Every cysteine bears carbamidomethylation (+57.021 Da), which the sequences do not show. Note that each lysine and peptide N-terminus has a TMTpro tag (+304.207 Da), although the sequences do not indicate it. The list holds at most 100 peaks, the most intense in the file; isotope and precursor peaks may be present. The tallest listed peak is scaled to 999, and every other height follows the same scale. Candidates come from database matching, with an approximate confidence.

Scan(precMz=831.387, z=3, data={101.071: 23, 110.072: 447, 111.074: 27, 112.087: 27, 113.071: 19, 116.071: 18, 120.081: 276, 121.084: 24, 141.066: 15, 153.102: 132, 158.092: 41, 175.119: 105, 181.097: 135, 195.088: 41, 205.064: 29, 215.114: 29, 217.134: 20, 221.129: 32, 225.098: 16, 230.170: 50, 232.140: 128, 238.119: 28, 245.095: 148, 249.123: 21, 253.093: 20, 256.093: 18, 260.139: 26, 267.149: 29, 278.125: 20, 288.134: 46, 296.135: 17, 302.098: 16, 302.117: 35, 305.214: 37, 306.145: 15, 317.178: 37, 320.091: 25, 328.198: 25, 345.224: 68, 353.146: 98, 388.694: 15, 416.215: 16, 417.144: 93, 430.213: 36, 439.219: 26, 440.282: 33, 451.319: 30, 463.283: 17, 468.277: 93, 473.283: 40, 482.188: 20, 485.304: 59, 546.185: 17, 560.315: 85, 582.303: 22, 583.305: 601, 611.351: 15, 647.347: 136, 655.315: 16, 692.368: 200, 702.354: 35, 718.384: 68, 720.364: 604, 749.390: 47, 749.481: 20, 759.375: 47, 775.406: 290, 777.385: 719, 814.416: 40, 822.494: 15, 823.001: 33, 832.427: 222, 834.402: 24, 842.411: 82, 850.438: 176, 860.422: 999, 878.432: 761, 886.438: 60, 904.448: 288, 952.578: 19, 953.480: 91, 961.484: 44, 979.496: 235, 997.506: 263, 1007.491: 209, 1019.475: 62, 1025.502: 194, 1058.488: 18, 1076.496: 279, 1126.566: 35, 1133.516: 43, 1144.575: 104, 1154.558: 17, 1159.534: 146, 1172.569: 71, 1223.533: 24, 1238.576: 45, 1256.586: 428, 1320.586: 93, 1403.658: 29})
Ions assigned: 175.119 = y1 | 232.140 = y2 | 345.224 = y3 | 473.283 = y4 | 560.315 = y5 | 647.347 = y6 | 718.384 = y7 | 775.406 = y8 | 904.448 = y9 | 1019.475 = y10 | 1076.496 = y11 | 1223.533 = y12 | 1320.586 = y13 | 468.277 = b1 | 583.305 = b2 | 720.364 = b3 | 777.385 = b4 | 878.432 = b5 | 1025.502 = b6 | 1172.569 = b7 | 158.092 = y1-NH3 | 215.114 = y2-NH3 | 328.198 = y3-NH3 | 886.438 = y9-H2O | 1058.488 = y11-H2O | 1159.534 = y12-CH4SO | 1256.586 = y13-CH4SO | 1403.658 = y14-CH4SO | 702.354 = b3-H2O | 759.375 = b4-H2O | 860.422 = b5-H2O | 1007.491 = b6-H2O | 1154.558 = b7-H2O | 440.282 = a1 | 692.368 = a3 | 749.390 = a4 | 850.438 = a5 | 997.506 = a6 | 1144.575 = a7 | 195.088 = internal-HG | 205.064 = internal-M[Oxidation]G | 221.129 = internal-TF-CO | 225.098 = internal-DH-CO | 245.095 = internal-PM[Oxidation] | 249.123 = internal-TF | 253.093 = internal-DH | 278.125 = internal-HGT-H2O | 288.134 = internal-GTF-H2O | 296.135 = internal-HGT | 302.098 = internal-GDE | 302.117 = internal-PM[Oxidation]G | 306.145 = internal-GTF | 320.091 = internal-M[Oxidation]GD | 416.215 = internal-SSQI | 417.144 = internal-PM[Oxidation]GD | 546.185 = internal-PM[Oxidation]GDE | 101.071 = Imm-Q | 110.072 = Imm-H | 112.087 = Imm-R-NH3 | 120.081 = Imm-F | 305.214 = whole tag | 111.074 = Imm-H iso1 | 121.084 = Imm-F iso1
Top candidate: YDHGTFFPM[Oxidation]GDEGASSQIGR
How sure: 99%
Also possible: n/a
PTMs: oxidation on M9
Molecular formula: C102[13C]7H159N27[15N]2O36S
Calculated monoisotopic mass: 2491.1399 Da
Cleavages seen: 19 of 19
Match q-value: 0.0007
Source protein: Protein deacetylase HDAC6 (HDAC6, Q9UBN7)
Order not shown by the fragments: none

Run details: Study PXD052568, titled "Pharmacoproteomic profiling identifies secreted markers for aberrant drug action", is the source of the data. Sample origin: Homo sapiens. Sample conditions: strain: HepaRG. The peptides come from proteins digested with trypsin.